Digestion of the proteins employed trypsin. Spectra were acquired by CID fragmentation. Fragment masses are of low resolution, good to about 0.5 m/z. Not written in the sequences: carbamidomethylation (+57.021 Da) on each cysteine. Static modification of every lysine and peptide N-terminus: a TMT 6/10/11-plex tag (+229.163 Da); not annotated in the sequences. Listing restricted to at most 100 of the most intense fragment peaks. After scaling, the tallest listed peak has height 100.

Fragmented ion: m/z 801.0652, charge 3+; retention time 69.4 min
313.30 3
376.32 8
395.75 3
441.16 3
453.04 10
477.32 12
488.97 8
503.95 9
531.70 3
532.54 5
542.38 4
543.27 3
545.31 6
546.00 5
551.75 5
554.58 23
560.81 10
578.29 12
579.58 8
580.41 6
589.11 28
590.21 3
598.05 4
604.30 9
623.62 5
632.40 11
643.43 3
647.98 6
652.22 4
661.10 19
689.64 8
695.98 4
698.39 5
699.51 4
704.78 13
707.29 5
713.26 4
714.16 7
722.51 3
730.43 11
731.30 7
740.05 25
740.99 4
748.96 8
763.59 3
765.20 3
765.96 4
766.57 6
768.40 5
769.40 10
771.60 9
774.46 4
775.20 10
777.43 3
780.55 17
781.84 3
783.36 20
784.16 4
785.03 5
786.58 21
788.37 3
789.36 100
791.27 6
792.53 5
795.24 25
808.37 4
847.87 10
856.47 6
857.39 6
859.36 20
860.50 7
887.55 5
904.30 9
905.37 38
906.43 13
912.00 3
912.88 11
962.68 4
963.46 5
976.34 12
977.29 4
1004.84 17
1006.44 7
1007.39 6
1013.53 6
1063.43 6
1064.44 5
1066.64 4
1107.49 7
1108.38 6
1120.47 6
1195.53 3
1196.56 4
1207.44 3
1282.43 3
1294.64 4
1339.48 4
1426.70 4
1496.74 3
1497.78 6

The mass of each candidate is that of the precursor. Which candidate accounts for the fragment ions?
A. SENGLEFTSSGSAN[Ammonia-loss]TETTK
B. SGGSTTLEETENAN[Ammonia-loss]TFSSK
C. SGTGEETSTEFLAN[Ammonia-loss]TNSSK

Which one? A, SENGLEFTSSGSAN[Ammonia-loss]TETTK. Matched b and y ions by option: 24 for A, 3 for B and 4 for C.

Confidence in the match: 0.85
Annotated peaks:
| m/z | ion |
|---|---|
| 376.32 | y1 +K |
| 477.32 | y2 +T |
| 578.29 | y3 +T |
| 707.29 | y4 +E |
| 808.37 | y5 +T |
| 905.37 | y6 +N[Ammonia-loss] |
| 976.34 | y7 +A |
| 488.97 | y7(2+) |
| 1063.43 | y8 +S |
| 1120.47 | y9 +G |
| 560.81 | y9(2+) |
| 1207.44 | y10 +S |
| 604.30 | y10(2+) |
| 1294.64 | y11 +S |
| 647.98 | y11(2+) |
| 698.39 | y12(2+) +T |
| 771.60 | y13(2+) +F |
| 730.43 | b5 |
| 859.36 | b6 +E |
| 1006.44 | b7 +F |
| 503.95 | b7(2+) |
| 1107.49 | b8 +T |
| 1496.74 | b13 |
| 847.87 | b15(2+) +N[Ammonia-loss]T |
| 632.40 | b10-H2O(2+) |
| 740.05 | b13-H2O(2+) |
| 795.24 | precursor-H2O(3+) |
| 860.50 | b6 13C |
| 906.43 | y6 13C |
| 977.29 | y7 13C |
| 1064.44 | y8 13C |
| 1108.38 | b8 13C |